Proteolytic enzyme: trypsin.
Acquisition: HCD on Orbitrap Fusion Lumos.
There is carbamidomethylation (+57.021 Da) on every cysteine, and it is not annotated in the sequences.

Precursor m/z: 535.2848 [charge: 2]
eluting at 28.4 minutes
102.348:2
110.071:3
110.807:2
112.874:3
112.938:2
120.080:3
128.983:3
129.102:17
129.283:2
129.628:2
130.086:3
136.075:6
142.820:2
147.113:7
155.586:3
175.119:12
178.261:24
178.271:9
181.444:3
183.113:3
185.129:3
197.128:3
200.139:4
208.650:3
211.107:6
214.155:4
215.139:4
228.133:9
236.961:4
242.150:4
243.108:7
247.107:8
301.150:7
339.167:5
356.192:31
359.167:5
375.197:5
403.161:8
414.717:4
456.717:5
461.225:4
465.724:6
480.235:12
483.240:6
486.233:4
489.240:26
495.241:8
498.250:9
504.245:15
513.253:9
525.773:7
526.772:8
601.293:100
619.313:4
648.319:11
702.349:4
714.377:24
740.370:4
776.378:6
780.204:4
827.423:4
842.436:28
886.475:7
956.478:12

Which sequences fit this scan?
INQLPEAER (prob. 0.99)

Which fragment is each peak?
ion	m/z
y1	175.12
y3	375.20
y4	504.25
y5	601.29
y5^2+	301.15
y6	714.38
y7	842.44
y8	956.48
b2	228.13
b3	356.19
y4-H2O	486.23
b2-NH3	211.11
b3-NH3	339.17
a2	200.14
prec-NH3^2+	526.77
int QL-CO	214.16
int QL	242.15
int NQ	243.11

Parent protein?
Transmembrane protein 126A (TMEM126A, A0A096N341, Papio anubis), residues 21 to 29.

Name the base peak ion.
m/z 601.293 = y5; the last 5 residues (PEAER), charge 1+.